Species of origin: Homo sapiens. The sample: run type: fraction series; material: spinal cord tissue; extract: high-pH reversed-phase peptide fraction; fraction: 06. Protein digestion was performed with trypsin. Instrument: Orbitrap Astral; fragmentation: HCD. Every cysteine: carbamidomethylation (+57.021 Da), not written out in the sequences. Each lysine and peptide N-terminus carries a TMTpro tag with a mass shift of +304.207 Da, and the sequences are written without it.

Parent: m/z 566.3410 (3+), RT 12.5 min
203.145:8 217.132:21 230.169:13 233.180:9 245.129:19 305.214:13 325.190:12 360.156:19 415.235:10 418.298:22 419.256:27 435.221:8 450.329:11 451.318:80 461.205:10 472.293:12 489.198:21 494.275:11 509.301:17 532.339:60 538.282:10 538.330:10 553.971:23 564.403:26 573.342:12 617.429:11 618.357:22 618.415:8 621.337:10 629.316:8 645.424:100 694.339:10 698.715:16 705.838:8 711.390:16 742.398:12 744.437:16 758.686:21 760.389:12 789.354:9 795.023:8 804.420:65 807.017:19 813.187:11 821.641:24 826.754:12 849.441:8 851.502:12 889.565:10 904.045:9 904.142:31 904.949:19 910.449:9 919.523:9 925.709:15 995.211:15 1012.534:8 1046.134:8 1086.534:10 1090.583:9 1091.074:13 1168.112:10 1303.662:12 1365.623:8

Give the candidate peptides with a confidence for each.
INIPFDELK (confidence 0.95)

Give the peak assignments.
[(305.214, "whole tag"), (360.156, "internal PFD"), (418.298, "b1"), (451.318, "y1"), (489.198, "internal PFDE"), (532.339, "b2"), (564.403, "y2"), (617.429, "a3"), (645.424, "b3")]

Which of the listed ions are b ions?
b1, b2 and b3.

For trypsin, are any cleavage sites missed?
No missed cleavages.

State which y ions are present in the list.
y1 and y2.

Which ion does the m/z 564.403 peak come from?
The signal at m/z 564.403 is annotated y2: the last 2 residues (LK), charge 1+.